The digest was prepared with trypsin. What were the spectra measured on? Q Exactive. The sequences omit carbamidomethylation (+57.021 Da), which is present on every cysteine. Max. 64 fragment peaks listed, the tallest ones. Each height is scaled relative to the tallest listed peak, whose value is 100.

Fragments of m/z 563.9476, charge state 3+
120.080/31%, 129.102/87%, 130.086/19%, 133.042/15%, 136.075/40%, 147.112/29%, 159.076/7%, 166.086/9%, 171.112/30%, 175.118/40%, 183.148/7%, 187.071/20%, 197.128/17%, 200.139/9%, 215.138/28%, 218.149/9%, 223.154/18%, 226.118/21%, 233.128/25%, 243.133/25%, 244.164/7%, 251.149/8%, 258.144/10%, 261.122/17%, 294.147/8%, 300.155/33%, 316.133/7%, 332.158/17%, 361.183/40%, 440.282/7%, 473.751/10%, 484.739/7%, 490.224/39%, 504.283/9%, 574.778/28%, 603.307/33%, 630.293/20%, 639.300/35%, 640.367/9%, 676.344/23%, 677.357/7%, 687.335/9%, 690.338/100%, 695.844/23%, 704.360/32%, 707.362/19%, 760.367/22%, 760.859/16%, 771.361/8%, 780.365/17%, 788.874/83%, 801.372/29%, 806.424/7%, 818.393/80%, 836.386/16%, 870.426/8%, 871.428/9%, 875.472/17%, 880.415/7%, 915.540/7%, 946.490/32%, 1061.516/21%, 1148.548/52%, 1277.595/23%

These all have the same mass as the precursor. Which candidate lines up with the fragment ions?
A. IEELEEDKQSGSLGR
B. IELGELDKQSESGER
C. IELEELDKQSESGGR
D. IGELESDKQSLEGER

Select D (IGELESDKQSLEGER).

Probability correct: 99%
Peaks accounted for: 690.338 is y6, 788.874 is y14++, 818.393 is y7, 1148.548 is y10, 361.183 is y3, 175.118 is y1, 490.224 is y4, 639.300 is y11++, 300.155 is b3, 603.307 is y5, 946.490 is y8, 171.112 is b2, 801.372 is y7-NH3, 574.778 is y10++, 215.138 is int(EL-CO), 243.133 is int(EL), 695.844 is y12++, 1277.595 is y11, 760.367 is y13++, 1061.516 is y9, 187.071 is int(GE), 630.293 is y11-H2O++, 780.365 is y14-NH3++, 473.751 is y8++, 687.335 is y12-NH3++, 159.076 is int(GE-CO)